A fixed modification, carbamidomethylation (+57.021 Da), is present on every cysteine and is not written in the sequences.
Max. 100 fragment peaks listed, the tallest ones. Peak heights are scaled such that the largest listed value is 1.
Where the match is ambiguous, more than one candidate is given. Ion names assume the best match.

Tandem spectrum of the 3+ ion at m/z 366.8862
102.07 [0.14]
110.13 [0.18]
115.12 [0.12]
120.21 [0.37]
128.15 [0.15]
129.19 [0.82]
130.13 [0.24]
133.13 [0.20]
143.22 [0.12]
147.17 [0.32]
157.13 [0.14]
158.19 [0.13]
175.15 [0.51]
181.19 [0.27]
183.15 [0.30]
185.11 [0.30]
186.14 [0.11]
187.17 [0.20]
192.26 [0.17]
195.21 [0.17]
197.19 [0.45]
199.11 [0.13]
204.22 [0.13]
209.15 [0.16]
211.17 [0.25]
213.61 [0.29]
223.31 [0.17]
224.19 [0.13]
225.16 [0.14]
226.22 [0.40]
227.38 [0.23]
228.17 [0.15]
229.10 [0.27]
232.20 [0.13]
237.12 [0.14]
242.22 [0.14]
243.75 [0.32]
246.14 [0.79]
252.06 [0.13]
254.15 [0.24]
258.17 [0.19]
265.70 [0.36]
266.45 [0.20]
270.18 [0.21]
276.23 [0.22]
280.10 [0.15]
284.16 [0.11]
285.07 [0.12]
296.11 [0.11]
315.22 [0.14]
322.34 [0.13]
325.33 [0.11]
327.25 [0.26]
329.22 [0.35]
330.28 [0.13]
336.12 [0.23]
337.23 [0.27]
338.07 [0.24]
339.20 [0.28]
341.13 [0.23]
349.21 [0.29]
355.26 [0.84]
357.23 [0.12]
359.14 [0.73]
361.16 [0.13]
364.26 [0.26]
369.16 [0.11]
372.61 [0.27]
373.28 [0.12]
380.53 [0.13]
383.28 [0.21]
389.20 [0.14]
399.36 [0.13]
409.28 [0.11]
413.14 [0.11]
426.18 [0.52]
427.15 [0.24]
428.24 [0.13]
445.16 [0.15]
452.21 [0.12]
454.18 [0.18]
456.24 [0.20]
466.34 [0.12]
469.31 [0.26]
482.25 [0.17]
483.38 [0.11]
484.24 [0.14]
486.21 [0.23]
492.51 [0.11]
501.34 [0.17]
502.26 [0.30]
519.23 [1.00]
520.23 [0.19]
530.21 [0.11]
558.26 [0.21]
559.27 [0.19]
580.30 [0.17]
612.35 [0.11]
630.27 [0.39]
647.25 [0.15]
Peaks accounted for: 175.15: y1 +R; 246.14: y2 +A; 359.14: y3 +I; 519.23: y4 +C; 647.25: y5 +Q; 242.22: b2 +KI; 355.26: b3 +I; 452.21: b4 +P; 580.30: b5 +Q; 157.13: y1-H2O; 225.16: b2-NH3; 337.23: b3-H2O; 327.25: a3; 520.23: y4 M+1
Candidates:
1. KIIPQCIAR - 99%
Mods: only the fixed ones | Theoretical neutral mass: 1097.6379 Da | Mass error: -1.1 ppm | Bond coverage: 7 of 8 | Source protein: Ribosome production factor 1 (Rpf1, Q7TND5) | Organism: Mus musculus | Observed mass: 1097.637 Da

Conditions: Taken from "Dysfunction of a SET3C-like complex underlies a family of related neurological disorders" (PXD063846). The sample is from Mus musculus. Sample details: material: cells; treatment: bait: wild-type EGFP-ANKRD11. The proteins had been digested by trypsin. Precursor fragmentation: HCD. Fragment m/z values are accurate only to about 0.5.